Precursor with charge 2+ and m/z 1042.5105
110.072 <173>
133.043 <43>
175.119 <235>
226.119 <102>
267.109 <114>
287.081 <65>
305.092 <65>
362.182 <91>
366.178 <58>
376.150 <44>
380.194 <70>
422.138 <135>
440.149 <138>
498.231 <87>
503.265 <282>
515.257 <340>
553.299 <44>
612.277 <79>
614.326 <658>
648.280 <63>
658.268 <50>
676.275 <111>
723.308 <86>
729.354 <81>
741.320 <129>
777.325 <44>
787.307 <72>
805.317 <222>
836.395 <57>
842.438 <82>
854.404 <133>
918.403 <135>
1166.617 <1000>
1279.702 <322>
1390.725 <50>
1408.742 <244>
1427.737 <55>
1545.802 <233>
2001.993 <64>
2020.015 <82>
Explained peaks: 175.119: y1 | 515.257: y4 | 614.326: y5 | 729.354: y6 | 842.438: y7 | 1166.617: y10 | 1279.702: y11 | 1408.742: y12 | 1545.802: y13 | 440.149: b3 | 676.275: b5 | 805.317: b6 | 918.403: b7 | 498.231: y4-NH3 | 1390.725: y12-H2O | 376.150: b3-CH4SO | 422.138: b3-H2O | 612.277: b5-CH4SO | 658.268: b5-H2O | 741.320: b6-CH4SO | 787.307: b6-H2O | 854.404: b7-CH4SO | 648.280: a5 | 777.325: a6 | 226.119: int(PQ) | 267.109: int(HE) | 362.182: int(HEL-H2O) | 366.178: int(VHE) | 380.194: int(HEL) | 553.299: int(PQVLD) | 110.072: H immonium
Candidate sequences:
#1 EYM(+15.99)VHELPQVLDVPQDR, 99%
Chemical formula: C91H142N24O30S
Calculated mass: 2083.0044 Da
Intensity explained: 87%
Backbone bonds with an ion: 10 of 16
Precursor neutral mass: 2083.006 Da
Residues whose order the peaks leave open: E1-M3, P8-V10, P14-D16

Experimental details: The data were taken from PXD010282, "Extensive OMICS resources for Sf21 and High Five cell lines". The study covers Spodoptera frugiperda and Trichoplusia ni. Recorded for this sample: strain: Sf21; material: cells; extract: tryptic peptides, high pH reversed-phase prefractionated; method: MaxQuant Andromeda peak list, HCD FTMS. Protein cleavage by trypsin. The software merged each recognised isotope cluster into one peak at charge 1.